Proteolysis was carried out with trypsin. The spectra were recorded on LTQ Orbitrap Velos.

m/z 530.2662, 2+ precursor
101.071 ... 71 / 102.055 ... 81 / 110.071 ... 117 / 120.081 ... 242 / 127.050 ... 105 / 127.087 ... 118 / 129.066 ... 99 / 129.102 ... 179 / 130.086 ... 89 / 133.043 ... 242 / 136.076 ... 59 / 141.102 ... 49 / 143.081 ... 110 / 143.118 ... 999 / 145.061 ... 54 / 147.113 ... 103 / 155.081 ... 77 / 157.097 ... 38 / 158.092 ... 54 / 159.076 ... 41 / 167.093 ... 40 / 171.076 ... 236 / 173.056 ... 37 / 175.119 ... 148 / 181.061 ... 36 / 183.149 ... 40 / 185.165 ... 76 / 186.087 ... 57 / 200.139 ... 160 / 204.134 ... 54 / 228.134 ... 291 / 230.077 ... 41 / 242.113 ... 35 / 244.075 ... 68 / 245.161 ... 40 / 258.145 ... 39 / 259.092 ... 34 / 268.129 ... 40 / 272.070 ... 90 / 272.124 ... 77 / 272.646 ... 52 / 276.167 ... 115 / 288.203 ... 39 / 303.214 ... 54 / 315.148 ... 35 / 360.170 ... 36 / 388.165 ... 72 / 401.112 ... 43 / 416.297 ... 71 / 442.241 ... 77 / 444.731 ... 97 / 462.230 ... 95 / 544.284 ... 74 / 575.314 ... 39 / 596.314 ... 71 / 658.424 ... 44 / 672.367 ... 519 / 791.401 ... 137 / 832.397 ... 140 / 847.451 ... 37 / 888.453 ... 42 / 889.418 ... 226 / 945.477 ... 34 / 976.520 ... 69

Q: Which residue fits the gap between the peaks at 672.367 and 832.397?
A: The match is cysteine (C) with carbamidomethylation: gap 160.030, residue mass 160.031.

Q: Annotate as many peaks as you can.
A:
y1 +R: 175.119
y2 +T: 276.167
y4 +GE: 462.230
y5 +L: 575.314
y6 +P: 672.367
y7 +C(+57.02): 832.397
y8 +G: 889.418
b2 +(+57.02)-LG: 228.134
b3 +C(+57.02): 388.165
y1-NH3: 158.092
a1: 143.118
a2: 200.139
a3: 360.170
imm(E): 102.055
imm(C(cam)): 133.043

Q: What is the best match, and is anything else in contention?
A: (+57.02)-LGC(+57.02)PLGETR (strong)

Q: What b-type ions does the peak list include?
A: b2 and b3.

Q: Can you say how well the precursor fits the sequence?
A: Referenced to the computed m/z of 530.2662, the error is 0.0 ppm.

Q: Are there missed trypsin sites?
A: No.

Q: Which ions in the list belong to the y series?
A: y1, y2, y4, y5, y6, y7 and y8.